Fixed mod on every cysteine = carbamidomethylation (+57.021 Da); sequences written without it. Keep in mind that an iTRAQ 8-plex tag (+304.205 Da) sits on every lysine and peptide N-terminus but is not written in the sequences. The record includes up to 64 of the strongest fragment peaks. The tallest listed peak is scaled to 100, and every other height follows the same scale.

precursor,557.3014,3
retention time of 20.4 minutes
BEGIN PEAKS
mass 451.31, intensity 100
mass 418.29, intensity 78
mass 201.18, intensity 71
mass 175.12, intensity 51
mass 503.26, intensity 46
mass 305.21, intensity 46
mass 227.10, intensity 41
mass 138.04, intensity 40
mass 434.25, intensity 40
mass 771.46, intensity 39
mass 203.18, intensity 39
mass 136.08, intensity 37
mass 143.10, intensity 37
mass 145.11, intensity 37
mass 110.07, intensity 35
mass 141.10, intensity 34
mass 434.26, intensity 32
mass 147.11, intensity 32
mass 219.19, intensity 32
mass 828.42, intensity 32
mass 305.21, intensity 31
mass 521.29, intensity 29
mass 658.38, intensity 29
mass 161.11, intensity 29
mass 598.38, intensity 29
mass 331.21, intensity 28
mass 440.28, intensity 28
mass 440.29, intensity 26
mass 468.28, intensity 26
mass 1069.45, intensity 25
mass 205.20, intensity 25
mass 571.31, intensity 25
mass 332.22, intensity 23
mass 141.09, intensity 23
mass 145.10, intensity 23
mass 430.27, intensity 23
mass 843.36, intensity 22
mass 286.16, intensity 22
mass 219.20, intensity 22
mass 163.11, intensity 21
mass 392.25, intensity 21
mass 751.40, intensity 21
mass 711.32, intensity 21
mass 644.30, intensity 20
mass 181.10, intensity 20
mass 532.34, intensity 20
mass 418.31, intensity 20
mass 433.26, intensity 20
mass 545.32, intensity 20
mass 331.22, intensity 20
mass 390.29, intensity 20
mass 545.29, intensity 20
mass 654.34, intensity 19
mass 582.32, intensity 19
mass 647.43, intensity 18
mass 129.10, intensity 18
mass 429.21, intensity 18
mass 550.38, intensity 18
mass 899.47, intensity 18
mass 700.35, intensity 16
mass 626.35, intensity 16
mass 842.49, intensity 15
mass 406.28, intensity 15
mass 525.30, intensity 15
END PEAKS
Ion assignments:
imm. H 110.07
y1 175.12
b2++ 286.16
intact tag 305.21
y4 430.27
b1 434.26
y5 545.29
b2 571.31
y6 658.38
b3 700.35
y7 771.46
b4 828.42
y8 842.49
b5 899.47
Possible identities: {"EHEQALIDAIAR": "high"}
Chemical formula: C65[13C]7H120N21[15N]O23
Theoretical neutral mass: 1668.9102 Da
Precursor error: -16.6 ppm
Share of listed intensity explained: 22%
Bond coverage: 9 of 11
Precursor neutral mass: 1668.882 Da
Order not shown by the fragments: A9-A11

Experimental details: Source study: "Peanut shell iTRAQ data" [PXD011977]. The sample material stems from Arachis hypogaea. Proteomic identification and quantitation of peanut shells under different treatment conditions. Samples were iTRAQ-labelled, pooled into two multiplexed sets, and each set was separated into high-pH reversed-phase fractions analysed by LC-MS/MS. Experimental condition: run type: fraction series; material: shell; extract: high-pH reversed-phase peptide fraction; itraq channels: mixed treatment conditions. Digest: trypsin. Data acquired on TripleTOF 5600.